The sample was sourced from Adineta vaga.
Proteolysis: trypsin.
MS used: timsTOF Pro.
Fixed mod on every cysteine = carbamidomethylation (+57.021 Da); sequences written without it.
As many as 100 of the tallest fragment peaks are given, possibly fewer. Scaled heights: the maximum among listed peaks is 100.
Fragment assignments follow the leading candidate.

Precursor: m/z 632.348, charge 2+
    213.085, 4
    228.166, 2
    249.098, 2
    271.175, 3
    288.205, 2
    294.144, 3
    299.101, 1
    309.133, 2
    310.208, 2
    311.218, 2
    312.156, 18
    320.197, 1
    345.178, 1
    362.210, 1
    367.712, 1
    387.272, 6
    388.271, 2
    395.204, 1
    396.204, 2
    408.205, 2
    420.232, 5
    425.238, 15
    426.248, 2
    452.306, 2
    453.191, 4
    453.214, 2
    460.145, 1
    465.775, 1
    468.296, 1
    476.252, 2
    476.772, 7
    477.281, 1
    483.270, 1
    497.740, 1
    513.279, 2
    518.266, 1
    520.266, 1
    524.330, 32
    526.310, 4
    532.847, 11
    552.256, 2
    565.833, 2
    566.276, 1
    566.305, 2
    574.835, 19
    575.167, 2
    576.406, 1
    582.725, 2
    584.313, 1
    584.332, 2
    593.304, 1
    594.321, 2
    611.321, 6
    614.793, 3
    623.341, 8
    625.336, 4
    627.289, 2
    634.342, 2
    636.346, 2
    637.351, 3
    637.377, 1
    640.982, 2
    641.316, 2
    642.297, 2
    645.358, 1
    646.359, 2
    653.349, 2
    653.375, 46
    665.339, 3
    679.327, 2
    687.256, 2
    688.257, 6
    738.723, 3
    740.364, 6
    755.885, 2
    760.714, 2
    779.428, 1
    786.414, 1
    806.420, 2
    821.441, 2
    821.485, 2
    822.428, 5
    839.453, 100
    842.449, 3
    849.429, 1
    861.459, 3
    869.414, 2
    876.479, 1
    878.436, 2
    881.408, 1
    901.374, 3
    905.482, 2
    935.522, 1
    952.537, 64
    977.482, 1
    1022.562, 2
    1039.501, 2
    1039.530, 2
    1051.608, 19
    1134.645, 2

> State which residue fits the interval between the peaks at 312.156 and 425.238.
Measured gap 113.082 versus residue mass 113.084: a match to leucine or isoleucine (L/I).

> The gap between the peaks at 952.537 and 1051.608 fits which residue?
The gap is 99.071, which matches valine (V), residue mass 99.068.

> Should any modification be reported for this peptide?
None to report.

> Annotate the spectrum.
y(2) at 288.205 | y(3) at 387.272 | y(4) at 524.330 | y(5) at 653.375 | y(6) at 839.453 | y(6)++ at 420.232 | y(7) at 952.537 | y(7)++ at 476.772 | y(8) at 1051.608 | y(8)++ at 526.310 | y(9)++ at 574.835 | b(2) at 213.085 | b(3) at 312.156 | b(4) at 425.238 | b(5) at 611.321 | b(6) at 740.364 | y(2)-NH3 at 271.175 | y(5)-NH3 at 636.346 | y(6)-H2O at 821.441 | y(6)-NH3 at 822.428 | y(7)-NH3 at 935.522 | y(9)-H2O++ at 565.833 | b(3)-H2O at 294.144 | b(5)-H2O at 593.304 | parent-H2O++ at 623.341 | WEH internal at 453.191 | WEHV internal at 552.256 | LWEH internal at 566.276 | PVLWE internal at 625.336

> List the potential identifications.
DPVLWEHVLR
How sure: high, 99%

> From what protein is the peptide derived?
Clathrin heavy chain (EDS130_LOCUS25631, A0A814WMR0, Adineta ricciae), residues 952 to 961; the same sequence is also encoded elsewhere (other genes: 1).